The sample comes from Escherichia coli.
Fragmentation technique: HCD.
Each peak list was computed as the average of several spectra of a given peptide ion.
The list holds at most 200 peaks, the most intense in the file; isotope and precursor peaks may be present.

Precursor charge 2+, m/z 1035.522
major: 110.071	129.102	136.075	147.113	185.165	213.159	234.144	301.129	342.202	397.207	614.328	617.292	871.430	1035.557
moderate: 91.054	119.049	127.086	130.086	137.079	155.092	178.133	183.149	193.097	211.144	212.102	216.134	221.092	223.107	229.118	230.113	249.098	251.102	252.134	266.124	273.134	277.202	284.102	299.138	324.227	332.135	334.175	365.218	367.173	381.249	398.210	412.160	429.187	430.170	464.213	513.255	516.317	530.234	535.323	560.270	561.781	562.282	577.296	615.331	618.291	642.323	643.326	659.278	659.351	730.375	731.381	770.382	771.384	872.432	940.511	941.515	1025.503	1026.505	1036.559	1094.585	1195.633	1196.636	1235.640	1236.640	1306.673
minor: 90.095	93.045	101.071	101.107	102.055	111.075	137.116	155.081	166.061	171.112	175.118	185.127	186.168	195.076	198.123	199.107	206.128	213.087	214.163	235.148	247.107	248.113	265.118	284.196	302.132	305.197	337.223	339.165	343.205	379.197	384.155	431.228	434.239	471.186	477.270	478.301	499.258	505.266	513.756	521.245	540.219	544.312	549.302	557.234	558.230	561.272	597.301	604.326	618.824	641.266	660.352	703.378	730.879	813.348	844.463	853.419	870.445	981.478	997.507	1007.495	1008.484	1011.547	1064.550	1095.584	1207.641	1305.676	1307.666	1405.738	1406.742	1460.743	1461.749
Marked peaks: 147.113 -> y1; 234.144 -> y2; 397.207 -> y3; 560.270 -> y4; 617.292 -> y5; 730.375 -> y6; 940.511 -> y8; 1011.547 -> y9; 213.159 -> b2; 342.202 -> b3; 505.266 -> b4; 642.323 -> b5; 770.382 -> b6; 129.102 -> y1-H2O; 130.086 -> y1-NH3; 216.134 -> y2-H2O; 379.197 -> y3-H2O; 1094.585 -> y10-H2O; 521.245 -> b8-H2O^2; 185.165 -> a2; 477.270 -> a4; 614.328 -> a5; 171.112 -> int(IG); 183.149 -> int(PL-CO); 193.097 -> int(GY-CO); 211.144 -> int(PL); 221.092 -> int(GY); 223.107 -> int(YS-CO); 229.118 -> int(VE); 251.102 -> int(YS); 266.124 -> int(HQ); 273.134 -> int(YH-CO); 284.196 -> int(LIG); 301.129 -> int(YH); 324.227 -> int(PLI); 334.175 -> int(IGY); 381.249 -> int(PLIG); 384.155 -> int(GYY); 412.160 -> int(EYH-H2O); 429.187 -> int(YHQ); 430.170 -> int(EYH); 471.186 -> int(GYYS); 544.312 -> int(PLIGY); 558.230 -> int(EYHQ); 101.071 -> imm Q; 101.107 -> imm K; 102.055 -> imm E; 110.071 -> imm H; 136.075 -> imm Y; 111.075 -> imm H 13C; 137.079 -> imm Y 13C; 186.168 -> a2 13C; 214.163 -> b2 13C; 235.148 -> y2 13C; 302.132 -> int(YH) 13C; 343.205 -> b3 13C; 398.210 -> y3 13C; 561.272 -> y4 13C; 615.331 -> a5 13C; 618.291 -> y5 13C; 643.326 -> b5 13C; 731.381 -> y6 13C; 771.384 -> b6 13C; 941.515 -> y8 13C; 1095.584 -> y10-H2O 13C
Assignment: LVEYHQM[+57.0215]TAPLIGYYSK
Assignment confidence: 99%
Order not fixed by the main ion series: L1-V2, M7-T8, P10-L11